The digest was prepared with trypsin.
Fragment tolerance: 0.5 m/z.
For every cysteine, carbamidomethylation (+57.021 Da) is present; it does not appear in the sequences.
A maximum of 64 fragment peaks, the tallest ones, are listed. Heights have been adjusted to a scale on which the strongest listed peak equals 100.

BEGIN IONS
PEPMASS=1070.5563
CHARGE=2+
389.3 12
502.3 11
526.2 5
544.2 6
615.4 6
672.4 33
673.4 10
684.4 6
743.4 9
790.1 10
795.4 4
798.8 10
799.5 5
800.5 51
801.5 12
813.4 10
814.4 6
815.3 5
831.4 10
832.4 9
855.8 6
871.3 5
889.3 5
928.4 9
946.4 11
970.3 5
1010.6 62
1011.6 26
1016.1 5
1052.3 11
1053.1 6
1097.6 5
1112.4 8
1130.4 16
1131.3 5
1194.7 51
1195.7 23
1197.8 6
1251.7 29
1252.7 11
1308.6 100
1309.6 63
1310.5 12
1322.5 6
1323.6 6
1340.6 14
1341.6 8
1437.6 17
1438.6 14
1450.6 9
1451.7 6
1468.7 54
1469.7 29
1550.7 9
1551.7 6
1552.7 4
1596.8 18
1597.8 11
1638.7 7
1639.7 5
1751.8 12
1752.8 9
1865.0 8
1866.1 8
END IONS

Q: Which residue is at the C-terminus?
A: Arginine, R.

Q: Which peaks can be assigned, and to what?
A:
* 1308.6 = y14
* 1309.6 = y14 13C
* 1010.6 = y10
* 1468.7 = y15
* 1194.7 = y12
* 800.5 = y8
* 672.4 = y6
* 1469.7 = y15 13C
* 1251.7 = y13
* 1011.6 = y10 13C
* 1195.7 = y12 13C
* 1596.8 = y16
* 1130.4 = b11
* 1340.6 = b13
* 1751.8 = b18
* 801.5 = y8 13C
* 389.3 = y3
* 1252.7 = y13 13C
* 1597.8 = y16 13C
* 502.3 = y4
* 946.4 = b9
* 673.4 = y6 13C
* 790.1 = y16-H2O²⁺
* 798.8 = y16²⁺
* 928.4 = b9-H2O
* 832.4 = b7
* 743.4 = y7
* 1752.8 = b18 13C
* 1450.6 = b15-H2O
* 1112.4 = b11-H2O
* 1341.6 = b13 13C
* 1865.0 = b19
* 1866.1 = b19 13C
* 1638.7 = b17
* 615.4 = y5
* 1322.5 = b13-H2O
* 544.2 = b5
* 1639.7 = b17 13C
* 970.3 = y19²⁺
* 1097.6 = y11
* 1131.3 = b11 13C
* 526.2 = b5-H2O
* 889.3 = b8
* 871.3 = b8-H2O

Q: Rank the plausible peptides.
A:
  SLDDIQCGGPSPLGAGLLLTR [99%]

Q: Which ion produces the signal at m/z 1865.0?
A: The signal at m/z 1865.0 is annotated b19: the first 19 residues (SLDDIQCGGPSPLGAGLLL), charge 1+.

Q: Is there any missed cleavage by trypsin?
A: None.